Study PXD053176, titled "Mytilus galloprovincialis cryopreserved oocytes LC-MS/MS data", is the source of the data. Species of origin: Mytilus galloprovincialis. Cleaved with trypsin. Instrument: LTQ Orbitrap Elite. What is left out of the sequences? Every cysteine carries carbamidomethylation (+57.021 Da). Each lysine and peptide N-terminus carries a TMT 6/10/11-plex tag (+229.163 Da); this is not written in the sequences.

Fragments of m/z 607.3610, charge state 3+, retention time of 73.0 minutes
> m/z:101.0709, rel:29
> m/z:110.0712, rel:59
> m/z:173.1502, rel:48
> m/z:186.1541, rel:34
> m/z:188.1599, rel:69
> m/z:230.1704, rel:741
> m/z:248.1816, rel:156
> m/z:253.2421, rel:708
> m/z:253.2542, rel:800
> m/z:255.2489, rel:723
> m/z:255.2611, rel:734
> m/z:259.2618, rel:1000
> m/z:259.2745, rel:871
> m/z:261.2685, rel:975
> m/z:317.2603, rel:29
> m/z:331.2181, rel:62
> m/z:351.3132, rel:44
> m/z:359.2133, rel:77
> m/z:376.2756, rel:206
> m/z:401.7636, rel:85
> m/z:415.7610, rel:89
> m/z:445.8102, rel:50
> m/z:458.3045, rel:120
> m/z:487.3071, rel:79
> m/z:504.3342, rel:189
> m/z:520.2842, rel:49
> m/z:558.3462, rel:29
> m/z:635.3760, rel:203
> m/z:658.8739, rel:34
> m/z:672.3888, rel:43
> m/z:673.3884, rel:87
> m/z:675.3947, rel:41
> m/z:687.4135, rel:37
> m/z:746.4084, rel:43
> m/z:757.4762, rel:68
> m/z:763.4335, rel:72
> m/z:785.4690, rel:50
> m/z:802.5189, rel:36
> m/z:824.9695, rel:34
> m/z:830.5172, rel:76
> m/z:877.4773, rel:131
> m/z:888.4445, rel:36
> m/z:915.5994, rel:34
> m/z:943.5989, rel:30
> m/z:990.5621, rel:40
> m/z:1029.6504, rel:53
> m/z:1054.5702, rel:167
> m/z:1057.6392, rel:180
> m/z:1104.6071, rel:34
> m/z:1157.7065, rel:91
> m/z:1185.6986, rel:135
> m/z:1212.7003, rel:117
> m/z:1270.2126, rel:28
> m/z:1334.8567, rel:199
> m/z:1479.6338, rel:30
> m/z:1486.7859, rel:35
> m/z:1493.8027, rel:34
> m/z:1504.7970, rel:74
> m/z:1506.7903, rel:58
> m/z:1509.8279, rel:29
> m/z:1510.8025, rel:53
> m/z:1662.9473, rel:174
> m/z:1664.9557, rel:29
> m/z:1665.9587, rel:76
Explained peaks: y1 +K 376.28, y2 +Q 504.33, y3 +M 635.38, y4 +Q 763.43, y5 +N 877.48, y6 +I 990.56, y7 +N 1104.61, b1 +E 359.21, b3 +KN 830.52, b3²⁺ 415.76, b4 +I 943.60, b5 +N 1057.64, b6 +Q 1185.70, b7²⁺ +M 658.87, y2-NH3 487.31, y4-NH3 746.41, a1 331.22, a3 802.52, a4 915.60, a5 1029.65, a6 1157.71, immonium Q 101.07, intact tag 230.17
Rank 1: EKNINQMQK - 99%
Modified residues: only the fixed ones
Calculated mass: 1819.0594 Da
Precursor error: +1.0 ppm
Bond coverage: 8 of 8
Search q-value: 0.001
Protein match: Vitellogenin (MGAL_10B083961, A0A8B6F3S5)
Measured neutral mass: 1819.061 Da
Cleavage: one end was not made by the enzyme